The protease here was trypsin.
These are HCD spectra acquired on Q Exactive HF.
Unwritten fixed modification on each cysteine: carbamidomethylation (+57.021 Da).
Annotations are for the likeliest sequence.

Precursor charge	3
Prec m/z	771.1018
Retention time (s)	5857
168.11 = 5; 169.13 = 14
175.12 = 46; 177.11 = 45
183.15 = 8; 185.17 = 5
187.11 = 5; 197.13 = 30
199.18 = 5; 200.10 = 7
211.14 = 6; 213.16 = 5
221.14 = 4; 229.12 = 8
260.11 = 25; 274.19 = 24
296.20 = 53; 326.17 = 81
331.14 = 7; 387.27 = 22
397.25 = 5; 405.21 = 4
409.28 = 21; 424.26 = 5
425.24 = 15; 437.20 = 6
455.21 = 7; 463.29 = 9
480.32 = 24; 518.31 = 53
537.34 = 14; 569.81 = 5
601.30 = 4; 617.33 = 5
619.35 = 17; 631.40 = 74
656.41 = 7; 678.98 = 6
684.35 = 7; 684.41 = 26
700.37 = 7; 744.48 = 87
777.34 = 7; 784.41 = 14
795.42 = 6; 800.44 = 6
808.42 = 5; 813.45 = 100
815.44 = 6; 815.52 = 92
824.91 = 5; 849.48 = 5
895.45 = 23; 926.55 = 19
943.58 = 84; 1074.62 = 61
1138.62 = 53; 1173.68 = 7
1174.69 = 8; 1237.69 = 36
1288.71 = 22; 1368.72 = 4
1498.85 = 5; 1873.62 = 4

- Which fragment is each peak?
  813.45: b8
815.52: y7
744.48: y6
943.58: y8
326.17: int. PLD
631.40: y5
1074.62: y9
518.31: y4
1138.62: b11
296.20: b3
175.12: y1
1237.69: b12
197.13: b2
684.41: b7
260.11: int. MQ
274.19: y2
480.32: b5
387.27: y3
1288.71: y11
409.28: b4
926.55: y8-NH3
425.24: int. PLDV
169.13: a2
537.34: b6
229.12: int. LD
183.15: int. PL-CO
1174.69: y10 isotope
455.21: int. EPLD
656.41: a7
1173.68: y10
331.14: int. MQA
200.10: int. QA
211.14: int. PL
213.16: int. VI
185.17: int. VI-CO
1498.85: y13
1368.72: b13

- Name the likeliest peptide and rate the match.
  PVVIAGFEPLDVMQAILMLVR
How sure: firm

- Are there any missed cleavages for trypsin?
  It has none.

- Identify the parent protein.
  Hydrogenase maturation factor HypD (hypD, P31903), residues 223 to 243.

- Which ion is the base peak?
  The peak at m/z 813.45 belongs to b8, i.e. the first 8 residues (PVVIAGFE), charge 1+.

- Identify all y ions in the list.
  y1, y2, y3, y4, y5, y6, y7, y8, y9, y10, y11 and y13.